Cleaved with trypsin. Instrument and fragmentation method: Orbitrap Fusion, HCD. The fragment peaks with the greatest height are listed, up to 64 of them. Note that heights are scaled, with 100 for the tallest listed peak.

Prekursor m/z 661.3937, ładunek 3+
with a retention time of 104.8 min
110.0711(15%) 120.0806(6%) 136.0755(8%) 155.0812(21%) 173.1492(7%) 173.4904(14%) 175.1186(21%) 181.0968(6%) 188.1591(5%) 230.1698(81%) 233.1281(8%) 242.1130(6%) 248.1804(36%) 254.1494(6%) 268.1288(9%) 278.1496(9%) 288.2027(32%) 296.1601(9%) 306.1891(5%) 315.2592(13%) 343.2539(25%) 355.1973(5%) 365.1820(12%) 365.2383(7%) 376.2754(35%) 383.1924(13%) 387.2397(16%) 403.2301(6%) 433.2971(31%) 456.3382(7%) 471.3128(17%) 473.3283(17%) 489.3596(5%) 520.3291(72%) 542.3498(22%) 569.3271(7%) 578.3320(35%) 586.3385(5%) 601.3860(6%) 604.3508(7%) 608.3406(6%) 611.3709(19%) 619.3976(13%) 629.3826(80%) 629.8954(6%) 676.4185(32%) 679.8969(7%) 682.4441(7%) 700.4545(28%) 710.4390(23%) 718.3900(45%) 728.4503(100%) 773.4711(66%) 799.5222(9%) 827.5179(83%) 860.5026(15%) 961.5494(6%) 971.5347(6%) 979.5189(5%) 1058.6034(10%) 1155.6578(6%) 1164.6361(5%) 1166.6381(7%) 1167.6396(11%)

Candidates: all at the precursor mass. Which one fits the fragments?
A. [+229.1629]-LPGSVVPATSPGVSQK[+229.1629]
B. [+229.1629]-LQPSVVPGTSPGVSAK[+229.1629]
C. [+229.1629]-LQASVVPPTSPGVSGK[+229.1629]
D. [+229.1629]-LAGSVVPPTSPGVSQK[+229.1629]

Result: C, [+229.1629]-LQASVVPPTSPGVSGK[+229.1629].

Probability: 0.99
Assignments: 376.2754 = y1, 433.2971 = y2, 520.3291 = y3, 619.3976 = y4, 676.4185 = y5, 773.4711 = y6, 387.2397 = y6++, 860.5026 = y7, 961.5494 = y8, 1058.6034 = y9, 1155.6578 = y10, 578.3320 = y10++, 343.2539 = b1, 471.3128 = b2, 542.3498 = b3, 629.3826 = b4, 728.4503 = b5, 827.5179 = b6, 601.3860 = y4-H2O, 569.3271 = y10-H2O++, 611.3709 = b4-H2O, 710.4390 = b5-H2O, 315.2592 = a1, 700.4545 = a5, 799.5222 = a6, 155.0812 = internal-PG, 242.1130 = internal-SPG, 254.1494 = internal-PGV, 278.1496 = internal-PPT-H2O, 296.1601 = internal-PPT, 383.1924 = internal-PPTS, 230.1698 = cleaved tag